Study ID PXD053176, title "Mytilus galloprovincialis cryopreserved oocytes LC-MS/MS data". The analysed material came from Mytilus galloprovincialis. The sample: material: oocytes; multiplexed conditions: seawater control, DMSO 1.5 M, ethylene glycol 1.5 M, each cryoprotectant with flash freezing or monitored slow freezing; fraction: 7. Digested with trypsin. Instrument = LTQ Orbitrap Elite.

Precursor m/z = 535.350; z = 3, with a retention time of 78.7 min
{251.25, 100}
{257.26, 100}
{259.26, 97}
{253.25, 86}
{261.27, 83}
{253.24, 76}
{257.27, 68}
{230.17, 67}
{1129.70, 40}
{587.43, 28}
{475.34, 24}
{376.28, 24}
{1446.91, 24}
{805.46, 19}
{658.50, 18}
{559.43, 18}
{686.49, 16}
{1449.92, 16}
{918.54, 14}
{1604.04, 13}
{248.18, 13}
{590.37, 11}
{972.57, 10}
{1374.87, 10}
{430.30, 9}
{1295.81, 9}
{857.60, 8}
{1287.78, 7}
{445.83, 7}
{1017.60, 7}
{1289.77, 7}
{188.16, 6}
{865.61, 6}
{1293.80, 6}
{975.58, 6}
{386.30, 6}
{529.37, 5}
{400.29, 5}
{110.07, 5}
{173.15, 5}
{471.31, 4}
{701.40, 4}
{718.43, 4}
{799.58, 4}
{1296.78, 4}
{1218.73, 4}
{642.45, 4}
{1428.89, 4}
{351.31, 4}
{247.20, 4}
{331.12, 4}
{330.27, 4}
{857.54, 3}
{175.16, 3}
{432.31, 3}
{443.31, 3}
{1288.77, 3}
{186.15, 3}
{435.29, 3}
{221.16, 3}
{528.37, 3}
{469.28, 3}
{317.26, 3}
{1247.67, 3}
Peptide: (tmt)-K(tmt)VLSQDVK(tmt) (highly likely, 90%)
Mods: a TMT 6/10/11-plex tag on the N-terminus, a TMT 6/10/11-plex tag on K1 and a TMT 6/10/11-plex tag on K8; Elemental formula: C64[13C]12H133N14[15N]3O19; Bond coverage: 7 of 7
Identified fragments:
376.28  y1
475.34  y2
590.37  y3
718.43  y4
805.46  y5
918.54  y6
587.43  b1
686.49  b2
799.58  b3
400.29  b3(2+)
1129.70  b6
701.40  y4-NH3
435.29  b4-NH3(2+)
559.43  a1
658.50  a2
1604.04  precursor
331.12  SQD internal
230.17  whole tag